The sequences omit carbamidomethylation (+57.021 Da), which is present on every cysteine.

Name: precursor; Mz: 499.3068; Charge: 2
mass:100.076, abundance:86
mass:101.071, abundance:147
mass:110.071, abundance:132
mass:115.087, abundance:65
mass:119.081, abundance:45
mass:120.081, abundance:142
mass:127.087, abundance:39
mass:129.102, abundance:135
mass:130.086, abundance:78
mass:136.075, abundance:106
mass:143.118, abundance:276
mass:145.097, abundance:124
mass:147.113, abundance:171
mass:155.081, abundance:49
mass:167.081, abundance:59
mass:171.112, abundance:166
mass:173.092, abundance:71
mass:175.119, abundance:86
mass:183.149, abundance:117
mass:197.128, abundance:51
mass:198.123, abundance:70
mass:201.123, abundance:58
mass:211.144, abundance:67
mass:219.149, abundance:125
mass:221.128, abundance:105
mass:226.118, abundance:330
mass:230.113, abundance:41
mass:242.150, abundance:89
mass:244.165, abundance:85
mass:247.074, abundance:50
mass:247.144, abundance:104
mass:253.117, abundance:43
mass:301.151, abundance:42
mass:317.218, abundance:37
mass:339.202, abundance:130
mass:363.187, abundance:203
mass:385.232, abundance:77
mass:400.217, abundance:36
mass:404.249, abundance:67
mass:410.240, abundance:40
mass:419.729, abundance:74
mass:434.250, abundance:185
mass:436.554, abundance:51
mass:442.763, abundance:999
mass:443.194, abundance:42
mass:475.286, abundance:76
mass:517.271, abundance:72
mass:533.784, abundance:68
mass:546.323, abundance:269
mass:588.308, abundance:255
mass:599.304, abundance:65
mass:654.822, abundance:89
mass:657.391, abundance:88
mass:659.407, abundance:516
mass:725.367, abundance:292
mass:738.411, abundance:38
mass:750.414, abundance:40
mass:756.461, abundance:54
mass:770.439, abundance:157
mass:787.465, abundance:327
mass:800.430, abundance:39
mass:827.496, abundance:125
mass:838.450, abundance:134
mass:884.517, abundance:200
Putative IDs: {"IPQLAASGIK": "99%"}
PTMs: none; Precursor mass error: +2.3 ppm; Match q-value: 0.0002; Precursor neutral mass: 996.599 Da; Order taken from the database: none
Peak labels: y1 147.113 | y3 317.218 | y4 404.249 | y5 475.286 | y6 546.323 | y7 659.407 | y8 787.465 | y9 884.517 | y9^2 442.763 | b2 211.144 | b3 339.202 | b8 738.411 | y1-H2O 129.102 | y1-NH3 130.086 | y8-NH3 770.439 | y8-H2O^2 385.232 | y9-NH3^2 434.250 | a2 183.149 | int. GI-CO 143.118 | int. GI 171.112 | int. PQ-CO 198.123 | int. PQ 226.118 | int. AAS 230.113 | int. QL 242.150 | int. PQLA 410.240 | imm. Q 101.071

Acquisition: Sample organism: Actinia fragacea. SDT lysis with sonication (tissues homogenised), FASP with trypsin digestion, C18 desalting; nano-LC-MS/MS on PepMap C18 column, Q Exactive HF, positive mode, data-dependent top-15 acquisition. The proteins had been digested by trypsin. Acquisition was done on Q Exactive HF.